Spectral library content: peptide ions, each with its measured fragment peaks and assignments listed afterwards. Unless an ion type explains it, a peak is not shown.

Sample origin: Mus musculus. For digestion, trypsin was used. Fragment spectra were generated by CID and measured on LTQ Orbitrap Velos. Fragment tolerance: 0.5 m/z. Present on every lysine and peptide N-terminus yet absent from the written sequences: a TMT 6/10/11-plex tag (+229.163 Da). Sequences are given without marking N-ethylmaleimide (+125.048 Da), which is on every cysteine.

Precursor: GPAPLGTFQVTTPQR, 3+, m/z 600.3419
peak_mz=383.19 | intensity=449 | ann=y3-NH3
peak_mz=400.19 | intensity=4321 | ann=y3
peak_mz=401.20 | intensity=436 | ann=y3 13C
peak_mz=455.25 | intensity=1233 | ann=b3
peak_mz=476.70 | intensity=3689 | ann=b8-H2O++
peak_mz=483.29 | intensity=629 | ann=y4-H2O
peak_mz=485.92 | intensity=2403 | ann=b8++
peak_mz=501.32 | intensity=4751 | ann=y4
peak_mz=502.39 | intensity=692 | ann=y4 13C
peak_mz=539.28 | intensity=374 | ann=y9++
peak_mz=540.93 | intensity=2705 | ann=b9-H2O++
peak_mz=549.80 | intensity=1733 | ann=b9++
peak_mz=594.42 | intensity=1766 | ann=prec-H2O+++
peak_mz=640.94 | intensity=1514 | ann=b11-H2O++
peak_mz=649.95 | intensity=9745 | ann=b11++
peak_mz=665.37 | intensity=1004 | ann=b5
peak_mz=691.60 | intensity=9999 | ann=b12-H2O++
peak_mz=700.43 | intensity=1842 | ann=b12++
peak_mz=701.38 | intensity=2455 | ann=y6
peak_mz=702.44 | intensity=520 | ann=y6 13C
peak_mz=722.40 | intensity=473 | ann=b6
peak_mz=823.46 | intensity=1892 | ann=b7
peak_mz=824.48 | intensity=429 | ann=b7 13C
peak_mz=829.42 | intensity=1479 | ann=y7
peak_mz=970.55 | intensity=1046 | ann=b8
peak_mz=1098.59 | intensity=622 | ann=b9
Conf.: 99%

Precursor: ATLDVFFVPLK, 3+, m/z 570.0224
peak_mz=293.80 | intensity=3105 | ann=y3++
peak_mz=376.35 | intensity=5457 | ann=y1
peak_mz=377.30 | intensity=726 | ann=y1 13C
peak_mz=438.97 | intensity=2167 | ann=b6++
peak_mz=489.38 | intensity=1449 | ann=y2
peak_mz=512.32 | intensity=9563 | ann=b7++
peak_mz=561.89 | intensity=5247 | ann=b8++
peak_mz=586.41 | intensity=9999 | ann=y3
peak_mz=587.42 | intensity=1538 | ann=y3 13C
peak_mz=685.49 | intensity=458 | ann=y4
peak_mz=729.35 | intensity=466 | ann=b5
peak_mz=876.46 | intensity=1585 | ann=b6
peak_mz=1023.49 | intensity=2209 | ann=b7
peak_mz=1024.48 | intensity=655 | ann=b7 13C
peak_mz=1122.54 | intensity=1792 | ann=b8
Conf.: 99%